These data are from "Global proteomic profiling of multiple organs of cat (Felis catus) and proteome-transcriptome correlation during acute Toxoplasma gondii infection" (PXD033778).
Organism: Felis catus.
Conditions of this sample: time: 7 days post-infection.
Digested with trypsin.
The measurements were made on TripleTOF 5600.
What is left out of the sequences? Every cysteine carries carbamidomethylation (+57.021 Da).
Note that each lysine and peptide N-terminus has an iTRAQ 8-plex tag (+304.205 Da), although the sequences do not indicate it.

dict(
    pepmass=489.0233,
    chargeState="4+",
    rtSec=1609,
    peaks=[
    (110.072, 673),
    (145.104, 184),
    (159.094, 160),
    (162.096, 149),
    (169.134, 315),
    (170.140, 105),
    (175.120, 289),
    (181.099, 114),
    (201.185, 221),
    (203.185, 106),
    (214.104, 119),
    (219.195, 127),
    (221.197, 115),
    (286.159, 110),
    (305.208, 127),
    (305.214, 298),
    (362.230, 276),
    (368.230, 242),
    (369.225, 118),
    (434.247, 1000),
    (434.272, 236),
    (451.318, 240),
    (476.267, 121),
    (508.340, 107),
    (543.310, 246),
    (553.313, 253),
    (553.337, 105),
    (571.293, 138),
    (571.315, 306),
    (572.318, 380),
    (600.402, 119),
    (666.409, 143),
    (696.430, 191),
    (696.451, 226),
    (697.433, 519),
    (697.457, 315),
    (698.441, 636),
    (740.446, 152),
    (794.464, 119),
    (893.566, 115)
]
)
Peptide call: GNQQSLQVQLHQLR (90%)
Formula: C76[13C]7H141N28[15N]O25; Calculated mass: 1952.0859 Da; Precursor mass error: -11.1 ppm; Share of listed intensity explained: 22%; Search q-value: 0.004; Source protein: V-type proton ATPase subunit a (TCIRG1, A0ABI8AK42); Position in protein: 195-208; Taxon: Felis catus; Neutral mass: 1952.064 Da; Stretches of unproven order: N2-V8, H11-L13
Fragment annotation: 110.072: Imm-H; 305.214: intact tag; 175.120: y1; 362.230: b1; 553.313: y4; 666.409: y5; 794.464: y6